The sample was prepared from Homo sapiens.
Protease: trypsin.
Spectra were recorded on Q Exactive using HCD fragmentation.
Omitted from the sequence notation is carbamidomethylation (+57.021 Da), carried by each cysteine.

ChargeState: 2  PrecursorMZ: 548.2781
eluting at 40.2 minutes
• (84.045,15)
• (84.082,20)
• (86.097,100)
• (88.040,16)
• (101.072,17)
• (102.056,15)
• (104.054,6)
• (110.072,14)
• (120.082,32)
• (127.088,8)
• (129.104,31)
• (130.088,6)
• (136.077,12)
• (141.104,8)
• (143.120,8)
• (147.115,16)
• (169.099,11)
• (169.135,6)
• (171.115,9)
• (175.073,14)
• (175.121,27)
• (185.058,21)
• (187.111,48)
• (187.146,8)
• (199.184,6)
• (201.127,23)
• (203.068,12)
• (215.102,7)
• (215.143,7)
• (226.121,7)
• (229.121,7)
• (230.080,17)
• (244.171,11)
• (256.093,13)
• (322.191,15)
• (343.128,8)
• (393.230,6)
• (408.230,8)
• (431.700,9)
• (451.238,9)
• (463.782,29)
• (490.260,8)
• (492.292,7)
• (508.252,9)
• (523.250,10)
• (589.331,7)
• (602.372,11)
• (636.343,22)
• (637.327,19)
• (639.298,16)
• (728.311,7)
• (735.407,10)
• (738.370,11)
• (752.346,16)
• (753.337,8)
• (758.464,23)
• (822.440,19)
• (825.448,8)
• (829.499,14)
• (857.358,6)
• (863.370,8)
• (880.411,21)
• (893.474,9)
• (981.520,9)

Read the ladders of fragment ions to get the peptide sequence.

Taking the precursor at m/z 548.2781 with its charge of 2+, we get a neutral mass of 1094.542 Da.

y series, C-terminal residue first, counted from water plus a proton (19.018):
y1 147.115: +128.097 = K
y3 408.230: +261.115 = a mass that would fit F + N
y4 523.250: +115.020 = D
y5 636.343: +113.093 = L/I
y6 735.407: +99.064 = V
y7 822.440: +87.033 = S
y8 893.474: +71.034 = A
Gap between the last y ion and the whole peptide (MH+): 202.07 = a mass that would fit A + M, or D + S

Sequence with mass gaps: [202.07 Da]ASVLD[261.115 Da]K. Each L may be isoleucine.

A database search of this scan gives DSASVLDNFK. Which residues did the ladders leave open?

DS accounts for the 202.07 gap (calc. 202.059).
NF accounts for the 261.115 gap (calc. 261.111).
The peptide's calculated mass is 1094.524 Da.

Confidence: secure, 99%
Fragment annotation:
m/z 86.097: imm. L/I
m/z 120.082: imm. F
m/z 129.104: y1-H2O
m/z 636.343: y5
m/z 185.058: b2-H2O
m/z 84.082: imm. K-NH3
m/z 822.440: y7
m/z 88.040: a1
m/z 147.115: y1
m/z 175.073: a2
m/z 256.093: b3-H2O
m/z 203.068: b2
m/z 735.407: y6
m/z 523.250: y4
m/z 893.474: y8
m/z 408.230: y3
m/z 343.128: b4-H2O
m/z 130.088: y1-NH3